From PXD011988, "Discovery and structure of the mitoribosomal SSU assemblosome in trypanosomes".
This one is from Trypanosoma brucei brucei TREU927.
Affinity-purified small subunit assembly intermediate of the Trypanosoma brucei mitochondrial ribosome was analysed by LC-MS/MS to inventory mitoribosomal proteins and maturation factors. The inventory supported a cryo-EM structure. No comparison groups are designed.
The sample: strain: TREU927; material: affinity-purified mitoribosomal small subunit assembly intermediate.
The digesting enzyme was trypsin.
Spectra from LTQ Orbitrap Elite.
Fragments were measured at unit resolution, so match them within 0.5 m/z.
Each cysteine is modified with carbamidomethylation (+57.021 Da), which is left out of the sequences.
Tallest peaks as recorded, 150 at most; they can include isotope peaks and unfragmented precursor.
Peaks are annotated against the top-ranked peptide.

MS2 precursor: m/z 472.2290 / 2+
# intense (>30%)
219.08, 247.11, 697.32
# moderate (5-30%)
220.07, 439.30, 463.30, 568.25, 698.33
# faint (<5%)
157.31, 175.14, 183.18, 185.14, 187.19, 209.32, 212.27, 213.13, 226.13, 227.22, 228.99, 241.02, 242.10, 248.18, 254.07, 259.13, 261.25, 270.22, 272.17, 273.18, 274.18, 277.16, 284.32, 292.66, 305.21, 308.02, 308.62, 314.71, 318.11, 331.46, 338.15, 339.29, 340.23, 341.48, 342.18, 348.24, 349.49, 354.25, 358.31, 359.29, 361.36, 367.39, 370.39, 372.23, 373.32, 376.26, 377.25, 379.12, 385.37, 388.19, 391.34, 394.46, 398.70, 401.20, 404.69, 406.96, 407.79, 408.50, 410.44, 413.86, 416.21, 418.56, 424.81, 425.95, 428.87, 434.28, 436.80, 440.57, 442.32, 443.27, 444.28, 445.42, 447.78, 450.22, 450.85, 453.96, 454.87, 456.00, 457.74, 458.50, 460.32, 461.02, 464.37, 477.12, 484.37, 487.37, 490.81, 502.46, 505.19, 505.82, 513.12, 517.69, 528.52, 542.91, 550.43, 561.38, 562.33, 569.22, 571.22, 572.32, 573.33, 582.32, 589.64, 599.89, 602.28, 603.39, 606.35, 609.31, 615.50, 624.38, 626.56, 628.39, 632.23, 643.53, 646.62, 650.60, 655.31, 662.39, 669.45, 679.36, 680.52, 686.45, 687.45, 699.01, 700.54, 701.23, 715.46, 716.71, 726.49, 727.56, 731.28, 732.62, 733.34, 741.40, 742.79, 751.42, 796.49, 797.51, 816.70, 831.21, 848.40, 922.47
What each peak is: 697.32 y5+ | 219.08 a2+ | 247.11 b2+ | 698.33 y5+ iso1 | 568.25 y4+ | 463.30 precursor-H2O++ | 439.30 y3+ | 505.19 b4+ | 376.26 b3+ | 679.36 y5-H2O+ | 569.22 y4+ iso1 | 796.49 y6+ | 338.15 y2+ | 680.52 y5-H2O+ iso1 | 377.25 b3+ iso1
Leading candidate: FVEETYR
P(correct): 0.99
Competing matches: none
Molecular formula: C43H62N10O14
Monoisotopic mass: 942.4447 Da
Mass error: -1.3 ppm
Matched intensity: 75%
Residues the ladder does not order: Y6-R7